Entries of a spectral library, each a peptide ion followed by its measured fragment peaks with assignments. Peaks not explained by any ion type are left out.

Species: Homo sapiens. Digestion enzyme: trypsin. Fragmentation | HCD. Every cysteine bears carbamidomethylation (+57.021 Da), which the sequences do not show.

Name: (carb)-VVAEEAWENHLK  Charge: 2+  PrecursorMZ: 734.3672
129.102; 13.0 [y1-H2O]
143.082; 80.1 [b1]
143.118; 7.8 [int VA-CO]
147.113; 10.5 [y1]
159.092; 14.0 [imm W]
171.113; 19.3 [int VA]
173.092; 11.4 [int AE-CO]
201.087; 28.6 [int AE]
214.155; 7.7 [a2]
242.150; 100.0 [b2]
251.151; 12.5 [int HL]
252.109; 9.1 [int NH]
259.093; 7.9 [int EE]
260.198; 10.1 [y2]
300.156; 16.4 [int VAE]
313.187; 38.8 [b3]
330.129; 18.3 [int AEE]
381.152; 8.1 [int ENH]
397.255; 19.5 [y3]
401.167; 8.8 [int AEEA]
429.198; 10.2 [int VAEE]
442.230; 13.8 [b4]
494.272; 8.7 [y4-NH3]
511.299; 18.6 [y4]
569.272; 7.2 [y9-H2O²⁺]
613.795; 6.0 [y10²⁺]
640.341; 20.5 [y5]
809.400; 7.2 [y6-NH3]
826.420; 33.2 [y6]
880.433; 7.1 [y7-NH3]
897.458; 31.9 [y7]
1008.484; 8.7 [y8-H2O]
1009.491; 8.7 [y8-H2O+i]
1026.501; 30.3 [y8]
1137.537; 6.6 [y9-H2O]
1155.542; 25.9 [y9]
1226.582; 42.2 [y10]
1325.641; 8.9 [y11]
Certainty: 0.99

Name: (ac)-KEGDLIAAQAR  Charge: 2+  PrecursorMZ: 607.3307
143.118; 7.3 [a1]
158.092; 5.6 [y1-NH3]
171.113; 22.0 [b1]
175.119; 34.3 [y1]
256.165; 5.6 [int IAA]
282.145; 7.4 [b2-H2O]
300.155; 11.7 [b2]
342.178; 7.1 [int AAQA]
445.251; 16.7 [y4]
455.176; 6.1 [b4-NH3]
472.201; 13.2 [b4]
516.288; 57.4 [y5]
585.287; 6.2 [b5]
598.323; 10.8 [p-H2O²⁺]
598.817; 52.5 [p-NH3²⁺]
629.372; 41.9 [y6]
742.455; 47.8 [y7]
857.483; 12.0 [y8]
914.504; 100.0 [y9]
1025.537; 9.2 [y10-H2O]
1043.546; 79.5 [y10]
Certainty: 0.99

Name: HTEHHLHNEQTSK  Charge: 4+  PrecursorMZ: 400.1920
101.072; 6.6 [imm Q]
102.056; 7.1 [imm E]
110.072; 100.0 [imm H]
129.103; 23.7 [y1-H2O]
130.087; 14.9 [y1-NH3]
147.113; 14.9 [y1]
216.135; 2.1 [y2-H2O]
223.155; 4.4 [int HL-CO]
234.145; 8.9 [y2]
239.114; 16.8 [b2]
251.151; 6.0 [int HL]
253.112; 2.1 [b4²⁺]
298.144; 2.3 [b7³⁺]
321.641; 8.1 [b5²⁺]
335.193; 14.8 [y3]
336.159; 11.9 [b8³⁺]
365.183; 8.1 [y9³⁺]
368.157; 6.6 [b3]
379.173; 6.9 [b9³⁺]
379.507; 7.8 [b9³⁺+i]
395.690; 10.3 [p-H2O⁴⁺]
395.937; 12.4 [p-NH3⁴⁺]
396.187; 12.6 [p-NH3⁴⁺+i]
410.870; 6.0 [y10³⁺]
421.858; 6.1 [b10³⁺]
437.708; 5.1 [b7-H2O²⁺]
445.241; 4.9 [y4-H2O]
446.225; 13.8 [y4-NH3]
446.712; 15.1 [b7²⁺]
463.252; 7.9 [y4]
477.220; 2.2 [a4]
478.744; 5.0 [y8²⁺]
487.205; 2.4 [b4-H2O]
487.567; 4.9 [y12³⁺]
503.734; 10.5 [b8²⁺]
505.216; 11.1 [b4]
538.761; 3.6 [y9-NH3²⁺]
547.274; 7.2 [y9²⁺]
559.250; 5.2 [b9-H2O²⁺]
568.255; 14.0 [b9²⁺]
574.283; 2.2 [y5-H2O]
592.295; 4.6 [y5]
632.284; 7.2 [b10²⁺]
642.274; 2.4 [b5]
706.340; 7.0 [y6]
737.348; 4.3 [b6-H2O]
755.360; 10.3 [b6]
843.398; 2.1 [y7]
Certainty: 0.99